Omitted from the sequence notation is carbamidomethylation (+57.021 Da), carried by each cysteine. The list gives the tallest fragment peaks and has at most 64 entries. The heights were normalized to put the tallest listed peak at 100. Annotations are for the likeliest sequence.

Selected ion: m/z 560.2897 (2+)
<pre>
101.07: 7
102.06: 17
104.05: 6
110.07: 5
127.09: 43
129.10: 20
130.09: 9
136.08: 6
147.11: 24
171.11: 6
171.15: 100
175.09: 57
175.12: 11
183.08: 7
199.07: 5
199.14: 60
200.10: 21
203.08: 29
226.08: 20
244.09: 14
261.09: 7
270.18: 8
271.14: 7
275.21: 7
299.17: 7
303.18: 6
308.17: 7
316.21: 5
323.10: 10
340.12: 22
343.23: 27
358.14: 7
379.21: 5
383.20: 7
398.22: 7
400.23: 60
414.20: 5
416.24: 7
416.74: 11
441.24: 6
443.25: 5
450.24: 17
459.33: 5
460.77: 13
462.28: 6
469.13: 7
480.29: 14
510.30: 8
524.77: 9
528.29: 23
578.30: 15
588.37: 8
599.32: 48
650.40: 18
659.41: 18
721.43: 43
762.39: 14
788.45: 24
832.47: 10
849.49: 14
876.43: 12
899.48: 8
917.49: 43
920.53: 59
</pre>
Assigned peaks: 102.06 = imm. E; 104.05 = imm. M; 129.10 = y1-18; 130.09 = y1-17; 147.11 = y1; 175.09 = a2; 203.08 = b2; 275.21 = y2; 450.24 = y8-18^2; 459.33 = y4; 524.77 = y9^2; 588.37 = y5; 659.41 = y6; 788.45 = y7; 899.48 = y8-18; 917.49 = y8
Candidate peptides:
  AMEEAEALKK [0.99]
Molecular formula: C47H82N12O17S
Calculated mass: 1118.5642 Da
Matched intensity: 27%
Backbone bonds with an ion: 8 of 9
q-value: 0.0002
Measured neutral mass: 1118.565 Da
Order taken from the database: A7-L8
Another precursor seems to contribute: VVAQAAVHPVK, 2+, precursor 559.84. Ions: 199.14 = b2; 270.18 = b3; 343.23 = y3; 480.29 = y4; 650.40 = y6; 721.43 = y7; 849.49 = y8; 920.53 = y9

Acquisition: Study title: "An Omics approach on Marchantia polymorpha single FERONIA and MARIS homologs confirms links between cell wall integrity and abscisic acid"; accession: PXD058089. Sample from Marchantia polymorpha. Conditions of this sample: run type: fraction series; material: thallus with rhizoids; pooled conditions: Tak-1, Tak-2, Mpfer-1, Mpmri-1; extract: strong cation exchange fractionation; fraction: SCX fraction 6. Digestion protease: trypsin. Spectra were acquired by HCD fragmentation; the instrument was Q Exactive Plus.